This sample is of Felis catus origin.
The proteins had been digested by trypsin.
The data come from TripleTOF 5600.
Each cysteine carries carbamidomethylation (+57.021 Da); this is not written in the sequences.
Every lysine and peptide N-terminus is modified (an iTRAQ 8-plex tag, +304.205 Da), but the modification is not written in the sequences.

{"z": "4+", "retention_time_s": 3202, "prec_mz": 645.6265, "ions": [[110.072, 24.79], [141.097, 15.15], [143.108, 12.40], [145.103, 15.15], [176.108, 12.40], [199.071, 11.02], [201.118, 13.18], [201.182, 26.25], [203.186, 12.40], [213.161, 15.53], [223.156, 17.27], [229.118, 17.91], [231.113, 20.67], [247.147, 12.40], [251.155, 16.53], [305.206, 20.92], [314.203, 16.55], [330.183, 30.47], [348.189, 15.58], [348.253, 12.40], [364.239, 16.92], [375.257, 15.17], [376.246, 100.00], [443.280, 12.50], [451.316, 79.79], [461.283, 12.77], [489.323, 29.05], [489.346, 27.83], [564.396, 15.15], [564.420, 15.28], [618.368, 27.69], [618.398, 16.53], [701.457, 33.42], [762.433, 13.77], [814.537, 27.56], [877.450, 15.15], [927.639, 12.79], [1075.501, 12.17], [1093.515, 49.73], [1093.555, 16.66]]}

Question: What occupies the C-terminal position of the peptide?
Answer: That is lysine (K).

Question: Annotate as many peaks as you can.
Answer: 451.32 y1 +K; 564.40 y2 +L; 701.46 y3 +H; 814.54 y4 +L; 927.64 y5 +L; 376.25 b1 +A; 489.32 b2 +I; 618.37 b3 +E; 762.43 b5 +SG; 877.45 b6 +D; 1093.52 b8 +TD; 1075.50 b8-H2O; 348.25 a1; 229.12 int(DL); 314.20 int(TVL); 348.19 int(VFT); 110.07 imm. H

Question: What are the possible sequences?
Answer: AIESGDTDLVFTVLLHLK - 99%

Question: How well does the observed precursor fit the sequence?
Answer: Theoretical m/z 645.6281; mass error -2.4 ppm.

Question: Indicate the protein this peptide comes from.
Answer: Vacuolar protein sorting-associated protein 16 homolog (VPS16, A0ABI8A607), residues 564 to 581.